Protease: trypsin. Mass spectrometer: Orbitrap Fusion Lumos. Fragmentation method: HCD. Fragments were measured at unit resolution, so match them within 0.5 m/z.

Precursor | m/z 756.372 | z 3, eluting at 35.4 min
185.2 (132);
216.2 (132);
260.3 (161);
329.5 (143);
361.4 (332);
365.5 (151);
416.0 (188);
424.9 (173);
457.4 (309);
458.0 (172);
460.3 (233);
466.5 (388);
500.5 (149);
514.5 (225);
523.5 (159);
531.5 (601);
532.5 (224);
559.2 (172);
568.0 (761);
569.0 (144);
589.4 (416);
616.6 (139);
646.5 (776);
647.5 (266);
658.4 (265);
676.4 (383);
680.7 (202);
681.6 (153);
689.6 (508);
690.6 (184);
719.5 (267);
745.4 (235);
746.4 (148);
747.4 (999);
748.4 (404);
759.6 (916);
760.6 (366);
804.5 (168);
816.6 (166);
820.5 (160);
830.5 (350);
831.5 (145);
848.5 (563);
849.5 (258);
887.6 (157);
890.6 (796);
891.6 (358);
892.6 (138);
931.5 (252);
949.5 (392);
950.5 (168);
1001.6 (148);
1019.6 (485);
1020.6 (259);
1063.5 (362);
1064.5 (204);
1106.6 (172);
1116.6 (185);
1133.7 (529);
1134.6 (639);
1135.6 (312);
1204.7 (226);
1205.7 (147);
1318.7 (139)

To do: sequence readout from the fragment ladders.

Neutral mass 2266.094 Da (precursor m/z 756.372, 3+).

y ions: C-terminus first, starting mass water plus a proton (19.018):
y2 260.3: +241.3 = a gap (could be K/Q + L/I, in either order)
y3 361.4: +101.1 = T
y5 531.5: +170.1 = a gap (could be A + V, or G + L/I, in either order)
y6 646.5: +115.0 = D
y7 759.6: +113.1 = L/I
y8 890.6: +131.0 = M
y9 1019.6: +129.0 = E
y10 1133.7: +114.1 = N
y11 1204.7: +71.0 = A
y12 1318.7: +114.0 = N
Interval from the last y ion to the full peptide (MH+): 948.4 = a gap that this step does not resolve

b series | from N-terminus | start H+ (1.007):
b(n) 460.3: +459.3 = a gap that this step does not resolve
b(n) 589.4: +129.1 = E
b(n) 676.4: +87.0 = S
b(n) 747.4: +71.0 = A
b(n) 848.5: +101.1 = T
b(n) 949.5: +101.0 = T
b(n) 1063.5: +114.0 = N
b(n) 1134.6: +71.1 = A

Sequence with mass gaps: [459.3]ESATTNANEMLD[170.1]T[241.3]. L stands for leucine or isoleucine, which have the same mass.

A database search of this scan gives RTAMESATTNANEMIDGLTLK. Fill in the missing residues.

RTAM accounts for the 459.3 gap (calc. 459.226).
GL accounts for the 170.1 gap (calc. 170.106).
LK accounts for the 241.3 gap (calc. 241.179).
The whole peptide comes to 2266.093 Da, against 2266.094 measured.

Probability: 99%
Labelled peaks:
260.3: y2
361.4: y3
424.9: b8^2
457.4: y4-NH3
460.3: b4
523.5: b10-H2O^2
531.5: y5
568.0: b11^2
589.4: b5
646.5: y6
647.5: y6 M+1
658.4: b6-H2O
676.4: b6
689.6: b13^2
719.5: a7
747.4: b7
748.4: b7 M+1
759.6: y7
760.6: y7 M+1
820.5: a8
830.5: b8-H2O
848.5: b8
849.5: b8 M+1
890.6: y8
891.6: y8 M+1
931.5: b9-H2O
949.5: b9
950.5: b9 M+1
1001.6: y9-H2O
1019.6: y9
1020.6: y9 M+1
1063.5: b10
1064.5: b10 M+1
1116.6: b11-H2O or y10-NH3
1133.7: y10
1134.6: b11
1135.6: b11 M+1
1204.7: y11
1205.7: y11 M+1
1318.7: y12